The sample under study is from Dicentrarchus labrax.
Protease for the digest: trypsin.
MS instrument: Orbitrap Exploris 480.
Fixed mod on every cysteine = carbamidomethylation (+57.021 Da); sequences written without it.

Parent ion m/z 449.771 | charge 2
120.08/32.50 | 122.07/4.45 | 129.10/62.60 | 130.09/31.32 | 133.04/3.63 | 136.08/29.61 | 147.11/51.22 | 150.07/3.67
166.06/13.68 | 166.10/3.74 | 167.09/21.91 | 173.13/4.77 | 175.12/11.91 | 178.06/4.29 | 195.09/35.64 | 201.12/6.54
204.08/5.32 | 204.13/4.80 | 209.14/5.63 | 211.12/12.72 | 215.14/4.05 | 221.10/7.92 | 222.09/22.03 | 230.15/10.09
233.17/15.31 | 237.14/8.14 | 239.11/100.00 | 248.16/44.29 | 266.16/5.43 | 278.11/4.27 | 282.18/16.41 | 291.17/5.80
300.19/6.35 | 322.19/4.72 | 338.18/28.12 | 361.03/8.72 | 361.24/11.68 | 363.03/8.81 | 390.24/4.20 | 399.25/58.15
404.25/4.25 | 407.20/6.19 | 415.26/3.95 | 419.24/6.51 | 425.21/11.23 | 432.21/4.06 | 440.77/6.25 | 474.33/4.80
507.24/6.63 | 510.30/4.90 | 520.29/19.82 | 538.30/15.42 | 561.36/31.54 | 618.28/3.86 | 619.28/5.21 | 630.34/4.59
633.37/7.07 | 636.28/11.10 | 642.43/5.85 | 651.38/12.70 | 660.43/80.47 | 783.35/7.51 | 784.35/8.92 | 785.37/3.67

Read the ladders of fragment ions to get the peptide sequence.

Precursor neutral mass is 897.527 Da (m/z 449.771, charge state 2+).

y ladder (C-terminus first), start = water + proton (19.018):
y1 147.11: +128.09 = K
y2 248.16: +101.05 = T
y3 361.24: +113.08 = L/I
y4 474.33: +113.09 = L/I
y5 561.36: +87.03 = S
y6 660.43: +99.07 = V
Step from the last y ion to MH+: 238.10 = maybe H + T; order not shown

Starting from a proton (1.007), the b series reads from the N-terminus:
b2 239.11: +238.10 = maybe H + T; order not shown
b3 338.18: +99.07 = V
b4 425.21: +87.03 = S
b5 538.30: +113.09 = L/I
b6 651.38: +113.08 = L/I
Mass difference, last b ion to MH+ minus H2O: 229.14 = maybe K + T; order not shown

Combined: [gap 238.10]VSLLTK. These steps give only the mass of each gap. Read L as L or I.

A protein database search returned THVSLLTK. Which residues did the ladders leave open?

The gap of 238.10 is TH, calculated 238.107.
The whole peptide comes to 897.528 Da, against 897.527 measured.

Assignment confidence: 0.99
Assignments:
147.11	y1
248.16	y2
361.24	y3
474.33	y4
561.36	y5
660.43	y6
399.25	y7^2+
239.11	b2
338.18	b3
425.21	b4
538.30	b5
651.38	b6
129.10	y1-H2O
130.09	y1-NH3
230.15	y2-H2O
390.24	y7-H2O^2+
221.10	b2-H2O
407.20	b4-H2O
520.29	b5-H2O
633.37	b6-H2O
211.12	a2
510.30	a5
440.77	precursor-H2O^2+
173.13	internal SL-CO
201.12	internal SL
209.14	internal HV-CO
215.14	internal LT
237.14	internal HV
282.18	internal VSL-H2O
300.19	internal VSL
415.26	internal SLLT